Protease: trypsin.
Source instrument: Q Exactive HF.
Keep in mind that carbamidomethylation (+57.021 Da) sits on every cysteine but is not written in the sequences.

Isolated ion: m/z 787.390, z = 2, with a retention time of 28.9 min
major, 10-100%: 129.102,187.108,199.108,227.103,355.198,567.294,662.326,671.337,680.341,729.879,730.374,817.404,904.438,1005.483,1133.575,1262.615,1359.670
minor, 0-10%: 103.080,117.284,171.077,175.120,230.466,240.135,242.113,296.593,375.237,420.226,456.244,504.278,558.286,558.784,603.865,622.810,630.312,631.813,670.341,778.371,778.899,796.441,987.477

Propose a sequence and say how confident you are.
DVPEKTSSPEESIR (99%)

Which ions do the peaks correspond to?
175.12 -> y1, 375.24 -> y3, 504.28 -> y4, 730.37 -> y6, 817.40 -> y7, 904.44 -> y8, 1005.48 -> y9, 1133.58 -> y10, 567.29 -> y10²⁺, 1262.62 -> y11, 631.81 -> y11²⁺, 1359.67 -> y12, 680.34 -> y12²⁺, 729.88 -> y13²⁺, 670.34 -> b6, 987.48 -> y9-H2O, 558.29 -> y10-H2O²⁺, 558.78 -> y10-NH3²⁺, 622.81 -> y11-H2O²⁺, 671.34 -> y12-H2O²⁺, 187.11 -> a2, 199.11 -> int(PE-CO), 227.10 -> int(PE), 355.20 -> int(PEK), 456.24 -> int(PEKT), 630.31 -> int(PEKTSS)

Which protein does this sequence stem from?
Talin-2 (TLN2, Q9Y4G6), residues 2165 to 2178.